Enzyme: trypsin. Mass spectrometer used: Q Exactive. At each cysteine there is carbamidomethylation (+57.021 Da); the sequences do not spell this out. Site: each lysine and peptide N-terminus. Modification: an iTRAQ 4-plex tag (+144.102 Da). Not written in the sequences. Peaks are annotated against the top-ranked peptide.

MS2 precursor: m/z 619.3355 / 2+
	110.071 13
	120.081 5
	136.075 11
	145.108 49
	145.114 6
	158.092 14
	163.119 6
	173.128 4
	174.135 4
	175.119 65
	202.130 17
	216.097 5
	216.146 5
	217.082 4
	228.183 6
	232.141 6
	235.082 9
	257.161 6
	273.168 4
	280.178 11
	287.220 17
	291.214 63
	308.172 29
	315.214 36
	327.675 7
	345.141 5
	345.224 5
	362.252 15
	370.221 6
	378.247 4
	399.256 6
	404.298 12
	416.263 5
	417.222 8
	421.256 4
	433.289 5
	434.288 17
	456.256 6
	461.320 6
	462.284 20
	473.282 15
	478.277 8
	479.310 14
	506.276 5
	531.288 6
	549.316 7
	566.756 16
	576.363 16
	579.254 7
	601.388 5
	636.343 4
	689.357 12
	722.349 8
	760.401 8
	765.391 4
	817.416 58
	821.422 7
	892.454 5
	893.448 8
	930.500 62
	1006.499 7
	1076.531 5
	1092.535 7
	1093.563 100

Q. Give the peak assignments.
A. 136.075 is Y immonium, 145.108 is tag ion, 158.092 is y1-NH3, 175.119 is y1, 216.097 is internal GAS, 257.161 is y2-NH3, 280.178 is a1, 308.172 is b1, 345.141 is internal SEQ, 345.224 is y3, 421.256 is b2, 456.256 is y4-NH3, 473.282 is y4, 478.277 is b3, 549.316 is b4, 636.343 is b5, 689.357 is y6, 760.401 is y7, 765.391 is b6, 817.416 is y8, 893.448 is b7, 930.500 is y9

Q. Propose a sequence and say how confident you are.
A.
  YIGASEQAVR [99%]

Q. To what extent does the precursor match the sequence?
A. Referenced to the computed m/z of 619.3365, the error is -1.6 ppm.

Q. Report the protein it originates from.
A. Peroxisomal ATPase PEX1 (Pex1, Q5BL07), residues 915 to 924.

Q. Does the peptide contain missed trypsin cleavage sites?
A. None.

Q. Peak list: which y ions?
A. y1, y3, y4, y6, y7, y8 and y9.